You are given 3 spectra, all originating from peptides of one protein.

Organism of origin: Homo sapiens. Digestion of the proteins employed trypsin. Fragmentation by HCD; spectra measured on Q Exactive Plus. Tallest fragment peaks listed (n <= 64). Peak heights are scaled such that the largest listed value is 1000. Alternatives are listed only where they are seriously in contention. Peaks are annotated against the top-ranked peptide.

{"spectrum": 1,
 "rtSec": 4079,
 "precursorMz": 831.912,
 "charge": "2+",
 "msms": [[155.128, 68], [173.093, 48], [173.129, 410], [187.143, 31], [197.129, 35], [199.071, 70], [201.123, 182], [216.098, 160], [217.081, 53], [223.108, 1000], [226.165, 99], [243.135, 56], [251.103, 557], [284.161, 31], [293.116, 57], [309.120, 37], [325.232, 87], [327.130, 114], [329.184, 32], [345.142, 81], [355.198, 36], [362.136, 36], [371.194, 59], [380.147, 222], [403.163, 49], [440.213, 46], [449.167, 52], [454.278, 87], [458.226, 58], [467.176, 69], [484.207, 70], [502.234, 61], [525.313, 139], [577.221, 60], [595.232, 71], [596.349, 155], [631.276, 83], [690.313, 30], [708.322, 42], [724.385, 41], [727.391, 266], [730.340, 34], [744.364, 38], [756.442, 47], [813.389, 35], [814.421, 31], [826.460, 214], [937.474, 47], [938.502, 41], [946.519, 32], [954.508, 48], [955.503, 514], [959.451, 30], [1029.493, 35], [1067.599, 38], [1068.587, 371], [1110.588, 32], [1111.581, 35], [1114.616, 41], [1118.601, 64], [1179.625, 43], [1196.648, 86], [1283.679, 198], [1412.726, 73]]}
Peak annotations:
  155.128 y1
  226.165 y2
  325.232 y3
  454.278 y4
  525.313 y5
  596.349 y6
  727.391 y7
  826.460 y8
  955.503 y9
  1068.587 y10
  1196.648 y11
  1283.679 y12
  1412.726 y13
  251.103 b2
  380.147 b3
  467.176 b4
  595.232 b5
  708.322 b6
  355.198 y7-18^2
  1179.625 y11-17
  362.136 b3-18
  449.167 b4-18
  577.221 b5-18
  690.313 b6-18
  223.108 a2
  199.071 int. ES-18
  216.098 int. SQ
  217.081 int. ES
  243.135 int. IE
  293.116 int. YE
  327.130 int. ESQ-18
  329.184 int. SQI
  345.142 int. ESQ
  371.194 int. QIE
  403.163 int. MAAE
  458.226 int. ESQI
Candidate peptides:
1) SYESQIEVMAAEVAK(+8) (high)

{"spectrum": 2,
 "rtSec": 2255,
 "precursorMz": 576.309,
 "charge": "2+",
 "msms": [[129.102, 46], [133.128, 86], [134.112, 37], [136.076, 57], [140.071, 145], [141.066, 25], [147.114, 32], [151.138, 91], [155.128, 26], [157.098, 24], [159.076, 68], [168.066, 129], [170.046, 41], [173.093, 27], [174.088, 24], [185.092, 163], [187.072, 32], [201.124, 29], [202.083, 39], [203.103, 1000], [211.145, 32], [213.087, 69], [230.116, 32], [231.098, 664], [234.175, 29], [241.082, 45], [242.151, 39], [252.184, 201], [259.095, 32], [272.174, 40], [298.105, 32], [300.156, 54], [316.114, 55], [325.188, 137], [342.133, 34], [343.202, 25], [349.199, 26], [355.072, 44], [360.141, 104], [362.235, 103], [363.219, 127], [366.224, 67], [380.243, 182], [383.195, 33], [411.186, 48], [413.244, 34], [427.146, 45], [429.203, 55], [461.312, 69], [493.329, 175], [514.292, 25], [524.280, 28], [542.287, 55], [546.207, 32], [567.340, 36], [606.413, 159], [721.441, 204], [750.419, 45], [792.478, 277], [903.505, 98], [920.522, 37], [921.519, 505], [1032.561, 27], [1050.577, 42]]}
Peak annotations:
  151.138 y1
  252.184 y2
  380.243 y3
  493.329 y4
  606.413 y5
  721.441 y6
  792.478 y7
  921.519 y8
  231.098 b2
  360.141 b3
  546.207 b5
  133.128 y1-18
  134.112 y1-17
  234.175 y2-18
  362.235 y3-18
  363.219 y3-17
  903.505 y8-18
  1032.561 y9-18
  213.087 b2-18
  342.133 b3-18
  203.103 a2
  159.076 int. AD-28
  187.072 int. AD
  230.116 int. QT
  242.151 int. LQ
  298.105 int. EAD-18
  300.156 int. ADL
  316.114 int. EAD
Candidate peptides:
1) TEEADLLQTK(+4) (high)

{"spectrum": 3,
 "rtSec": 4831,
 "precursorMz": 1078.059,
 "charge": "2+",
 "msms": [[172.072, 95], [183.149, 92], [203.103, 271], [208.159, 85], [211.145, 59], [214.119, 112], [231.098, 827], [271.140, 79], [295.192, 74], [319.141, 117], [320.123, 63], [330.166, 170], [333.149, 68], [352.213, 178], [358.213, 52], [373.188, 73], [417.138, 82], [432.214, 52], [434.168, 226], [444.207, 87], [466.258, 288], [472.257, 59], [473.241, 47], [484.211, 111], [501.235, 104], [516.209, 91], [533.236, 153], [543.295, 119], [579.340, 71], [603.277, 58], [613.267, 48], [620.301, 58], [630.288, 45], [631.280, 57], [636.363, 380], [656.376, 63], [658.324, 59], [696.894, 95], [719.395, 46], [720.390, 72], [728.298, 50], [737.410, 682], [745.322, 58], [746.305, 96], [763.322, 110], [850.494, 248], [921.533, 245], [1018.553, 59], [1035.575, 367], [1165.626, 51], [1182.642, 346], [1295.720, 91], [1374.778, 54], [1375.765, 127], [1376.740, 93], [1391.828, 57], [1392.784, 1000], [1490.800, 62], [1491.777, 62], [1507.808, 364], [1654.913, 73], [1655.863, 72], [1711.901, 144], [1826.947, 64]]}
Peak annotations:
  208.159 y2
  295.192 y3
  352.213 y4
  466.258 y5
  579.340 y6
  636.363 y7
  737.410 y8
  850.494 y9
  921.533 y10
  1035.575 y11
  1182.642 y12
  1295.720 y13
  1392.784 y14
  696.894 y14^2
  1507.808 y15
  1711.901 y17
  231.098 b2
  330.166 b3
  444.207 b4
  501.235 b5
  763.322 b7
  719.395 y8-18
  720.390 y8-17
  1018.553 y11-17
  1165.626 y12-17
  1374.778 y14-18
  1375.765 y14-17
  630.288 b6-18
  745.322 b7-18
  746.305 b7-17
  203.103 a2
  172.072 int. NG
  183.149 int. PL-28
  211.145 int. PL
  214.119 int. VN
  271.140 int. VNG
  319.141 int. NGF
  320.123 int. GFD
  358.213 int. PLF
  434.168 int. NGFD
  472.257 int. PLFN
  473.241 int. FDPL
  543.295 int. PLFNA
  656.376 int. PLFNAI
Candidate peptides:
1) TEVNGFDPLFNAITGLNGSGK(+4) (high)

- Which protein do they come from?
  Structural maintenance of chromosomes protein 2 (SMC2, O95347).

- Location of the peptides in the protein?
  TEVNGFDPLFNAITGLNGSGK (18-38), TEEADLLQTK (723-732), SYESQIEVMAAEVAK (849-863).

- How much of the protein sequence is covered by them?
  Of the 1197 residues in the protein, the peptides cover 46, or 4%.